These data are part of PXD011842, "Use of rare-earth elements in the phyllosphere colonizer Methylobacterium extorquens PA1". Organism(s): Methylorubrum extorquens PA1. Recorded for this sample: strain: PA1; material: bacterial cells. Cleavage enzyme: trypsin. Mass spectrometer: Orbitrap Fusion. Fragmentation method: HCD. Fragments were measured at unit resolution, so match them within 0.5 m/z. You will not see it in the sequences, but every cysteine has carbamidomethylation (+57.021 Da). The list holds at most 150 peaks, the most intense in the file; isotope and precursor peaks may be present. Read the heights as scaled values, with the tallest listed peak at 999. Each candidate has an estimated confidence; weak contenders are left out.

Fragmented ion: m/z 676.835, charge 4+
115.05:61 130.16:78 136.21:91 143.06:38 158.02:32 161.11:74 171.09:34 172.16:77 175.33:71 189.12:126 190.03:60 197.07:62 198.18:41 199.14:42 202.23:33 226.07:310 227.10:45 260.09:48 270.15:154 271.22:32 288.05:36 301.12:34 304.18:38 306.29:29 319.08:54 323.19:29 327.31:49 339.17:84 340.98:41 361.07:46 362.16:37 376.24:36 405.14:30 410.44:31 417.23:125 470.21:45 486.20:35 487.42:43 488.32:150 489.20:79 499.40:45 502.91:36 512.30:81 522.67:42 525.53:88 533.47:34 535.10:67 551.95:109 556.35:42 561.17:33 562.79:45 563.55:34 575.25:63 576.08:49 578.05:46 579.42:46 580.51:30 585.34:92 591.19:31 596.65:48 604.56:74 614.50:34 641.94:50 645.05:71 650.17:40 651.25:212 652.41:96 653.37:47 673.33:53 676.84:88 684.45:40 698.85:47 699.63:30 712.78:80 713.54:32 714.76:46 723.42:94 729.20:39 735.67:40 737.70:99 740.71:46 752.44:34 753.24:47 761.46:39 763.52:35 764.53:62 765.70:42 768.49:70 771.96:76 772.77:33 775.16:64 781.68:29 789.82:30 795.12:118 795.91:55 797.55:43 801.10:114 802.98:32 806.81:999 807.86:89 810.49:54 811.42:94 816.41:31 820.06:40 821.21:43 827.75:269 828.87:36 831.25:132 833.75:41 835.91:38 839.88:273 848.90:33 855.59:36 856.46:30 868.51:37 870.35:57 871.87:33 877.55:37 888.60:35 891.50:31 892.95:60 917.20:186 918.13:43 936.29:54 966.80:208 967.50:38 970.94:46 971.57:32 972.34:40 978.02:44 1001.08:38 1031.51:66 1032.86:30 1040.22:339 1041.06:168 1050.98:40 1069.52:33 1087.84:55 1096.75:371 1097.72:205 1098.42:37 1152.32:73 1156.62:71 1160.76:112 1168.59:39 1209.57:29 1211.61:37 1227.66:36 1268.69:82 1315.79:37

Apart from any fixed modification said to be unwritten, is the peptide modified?
No, none to report.

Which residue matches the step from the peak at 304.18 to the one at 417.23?
Here the gap is 113.05, a match for leucine or isoleucine (L/I) with its residue mass of 113.08.

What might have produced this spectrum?
  TSVPQIFVGDRHVGGCDDLYALER (confidence 99%)

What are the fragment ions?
{"136.21": "imm. Y", "189.12": "b_2", "270.15": "b_3-H2O", "304.18": "y_2", "417.23": "y_3", "488.32": "y_4", "651.25": "y_5", "652.41": "y_5 13C", "764.53": "y_6", "806.81": "y_21+++", "831.25": "y_14++", "917.20": "y_16++", "966.80": "y_17++", "1040.22": "y_18++", "1096.75": "y_19++", "1160.76": "y_20++", "1211.61": "y_10", "1268.69": "y_11"}

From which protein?
Glutaredoxin (grxC, A0AAX3WA62), residues 52 to 75.

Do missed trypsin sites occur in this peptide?
The missed-cleavage count is 1, with no cut after R11.

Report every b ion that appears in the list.
b2.